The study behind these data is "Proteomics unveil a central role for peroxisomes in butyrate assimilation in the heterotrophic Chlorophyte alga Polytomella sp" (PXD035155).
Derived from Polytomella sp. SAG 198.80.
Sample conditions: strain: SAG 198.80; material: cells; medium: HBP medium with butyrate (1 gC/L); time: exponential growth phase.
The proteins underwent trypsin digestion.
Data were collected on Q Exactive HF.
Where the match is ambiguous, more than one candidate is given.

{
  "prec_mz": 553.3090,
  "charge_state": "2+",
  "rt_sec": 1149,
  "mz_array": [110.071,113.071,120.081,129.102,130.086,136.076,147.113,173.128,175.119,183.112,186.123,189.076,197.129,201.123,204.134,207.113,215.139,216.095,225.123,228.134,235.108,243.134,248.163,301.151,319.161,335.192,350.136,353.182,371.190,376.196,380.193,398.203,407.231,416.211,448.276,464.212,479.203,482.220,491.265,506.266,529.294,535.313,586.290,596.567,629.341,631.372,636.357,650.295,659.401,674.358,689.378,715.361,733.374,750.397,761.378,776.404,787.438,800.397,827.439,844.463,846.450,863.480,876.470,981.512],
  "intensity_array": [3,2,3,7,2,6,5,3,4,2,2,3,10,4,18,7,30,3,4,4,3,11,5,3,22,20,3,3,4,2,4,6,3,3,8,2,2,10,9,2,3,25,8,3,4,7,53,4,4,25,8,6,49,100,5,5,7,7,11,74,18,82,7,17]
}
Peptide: ELLNTSLSTK, high
PTMs: none; Elemental formula: C47H84N12O18; Theoretical neutral mass: 1104.6027 Da; Precursor mass error: +0.7 ppm; Share of listed intensity explained: 56%; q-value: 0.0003; Neutral mass: 1104.603 Da
Fragment ions:
| m/z | ion |
|---|---|
| 129.102 | y1-H2O+ |
| 130.086 | y1-NH3+ |
| 147.113 | y1+ |
| 173.128 | internal SL-CO |
| 183.112 | internal SL-H2O |
| 201.123 | internal SL |
| 215.139 | a2+ |
| 225.123 | b2-H2O+ |
| 228.134 | internal LN |
| 243.134 | b2+ |
| 248.163 | y2+ |
| 335.192 | y3+ |
| 416.211 | internal LNTS |
| 448.276 | y4+ |
| 535.313 | y5+ |
| 636.357 | y6+ |
| 733.374 | y7-NH3+ |
| 750.397 | y7+ |
| 846.450 | y8-NH3+ |
| 863.480 | y8+ |